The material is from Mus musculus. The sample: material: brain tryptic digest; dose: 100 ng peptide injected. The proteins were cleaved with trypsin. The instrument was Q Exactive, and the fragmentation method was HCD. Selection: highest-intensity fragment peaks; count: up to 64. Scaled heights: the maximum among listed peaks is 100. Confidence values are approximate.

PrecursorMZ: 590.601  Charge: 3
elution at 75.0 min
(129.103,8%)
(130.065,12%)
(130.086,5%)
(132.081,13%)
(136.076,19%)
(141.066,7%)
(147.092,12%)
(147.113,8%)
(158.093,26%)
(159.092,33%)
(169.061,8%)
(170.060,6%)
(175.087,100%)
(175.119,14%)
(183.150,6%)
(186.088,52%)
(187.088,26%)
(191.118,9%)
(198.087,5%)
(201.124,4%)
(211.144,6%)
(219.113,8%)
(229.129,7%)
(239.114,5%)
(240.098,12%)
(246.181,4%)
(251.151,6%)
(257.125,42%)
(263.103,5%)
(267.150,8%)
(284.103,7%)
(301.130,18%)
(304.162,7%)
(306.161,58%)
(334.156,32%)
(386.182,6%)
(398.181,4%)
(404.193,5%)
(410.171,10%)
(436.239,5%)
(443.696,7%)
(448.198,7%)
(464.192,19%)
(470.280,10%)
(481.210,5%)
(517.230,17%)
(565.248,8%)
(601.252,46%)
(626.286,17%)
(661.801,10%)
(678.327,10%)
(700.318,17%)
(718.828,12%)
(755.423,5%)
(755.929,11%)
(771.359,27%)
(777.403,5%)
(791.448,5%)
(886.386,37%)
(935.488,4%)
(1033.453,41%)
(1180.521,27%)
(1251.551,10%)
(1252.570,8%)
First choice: FWNAAFFDAVHC[Carbamidomethyl]ER, probability 99%
Elemental formula: C82H108N22O21S | Theoretical neutral mass: 1768.7780 Da | Matched intensity: 63% | Bonds covered: 12 of 13
Fragment matches:
* 158.093 = y1-NH3
* 159.092 = imm. W
* 175.119 = y1
* 186.088 = internal NA
* 191.118 = internal AF-CO
* 219.113 = internal AF
* 257.125 = internal NAA
* 263.103 = internal FD
* 301.130 = y4 2+
* 304.162 = y2
* 306.161 = a2
* 334.156 = b2
* 386.182 = y6 2+
* 404.193 = internal NAAF
* 410.171 = internal FFD
* 443.696 = y7 2+
* 448.198 = b3
* 464.192 = y3
* 481.210 = internal AFFD
* 517.230 = y8 2+
* 601.252 = y4
* 626.286 = y10 2+
* 661.801 = y11 2+
* 700.318 = y5
* 718.828 = y12 2+
* 771.359 = y6
* 886.386 = y7
* 1033.453 = y8
* 1180.521 = y9
* 1251.551 = y10